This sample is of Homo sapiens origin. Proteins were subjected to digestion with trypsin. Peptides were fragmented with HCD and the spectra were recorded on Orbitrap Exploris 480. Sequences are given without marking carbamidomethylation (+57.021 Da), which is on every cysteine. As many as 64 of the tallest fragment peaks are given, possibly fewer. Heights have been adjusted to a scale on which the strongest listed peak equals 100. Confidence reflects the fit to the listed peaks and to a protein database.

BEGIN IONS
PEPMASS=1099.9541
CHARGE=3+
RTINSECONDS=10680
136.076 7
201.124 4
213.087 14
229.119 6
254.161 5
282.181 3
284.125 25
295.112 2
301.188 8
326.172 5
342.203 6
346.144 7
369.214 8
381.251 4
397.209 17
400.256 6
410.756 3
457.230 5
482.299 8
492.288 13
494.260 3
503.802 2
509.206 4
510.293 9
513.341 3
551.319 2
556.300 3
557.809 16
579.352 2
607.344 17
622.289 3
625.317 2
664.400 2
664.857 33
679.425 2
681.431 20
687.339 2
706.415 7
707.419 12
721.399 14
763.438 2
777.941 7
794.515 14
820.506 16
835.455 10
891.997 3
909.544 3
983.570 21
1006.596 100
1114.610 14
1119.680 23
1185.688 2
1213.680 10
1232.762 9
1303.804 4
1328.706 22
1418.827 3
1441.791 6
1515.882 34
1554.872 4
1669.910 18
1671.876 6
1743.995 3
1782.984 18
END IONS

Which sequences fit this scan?
RPGPSLVLYMVDLLDLPDALLPDLPALVGPK
Posterior probability: 99%

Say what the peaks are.
immonium Y 136.076, internal SL 201.124, internal PD 213.087, internal DL 229.119, b2 254.161, internal LPA 282.181, internal PDA 284.125, internal YM 295.112, y3 301.188, internal DLP 326.172, internal DLL 342.203, internal MVD 346.144, internal PALV 381.251, internal LPDA 397.209, y4 400.256, b8^2 410.756, internal DLLD 457.230, b9^2 492.288, internal PDLPA 494.260, y10^2 503.802, internal YMVD 509.206, internal PDALL 510.293, y5 513.341, internal PGPSLV 551.319, b10^2 557.809, b11^2 607.344, y7-17 664.400, b12^2 664.857, a7 679.425, y7 681.431, b7 707.419, b13^2 721.399, b14^2 777.941, y8 794.515, b8 820.506, b15^2 835.455, b16^2 891.997, y9 909.544, b9 983.570, y10 1006.596, b10 1114.610, y11 1119.680, a11 1185.688, b11 1213.680, y12 1232.762, y13 1303.804, b12 1328.706, y14 1418.827, b13 1441.791, y15 1515.882, b14 1554.872, b15 1669.910, y17 1743.995, b16 1782.984

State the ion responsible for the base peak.
Assignment for m/z 1006.596: y10, i.e. the last 10 residues (PDLPALVGPK), charge 1+.

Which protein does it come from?
Nitric oxide-associated protein 1 (NOA1, Q8NC60), residues 211 to 241.

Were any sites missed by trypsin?
No, none.

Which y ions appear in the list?
y3, y4, y5, y7, y8, y9, y10, y11, y12, y13, y14, y15 and y17.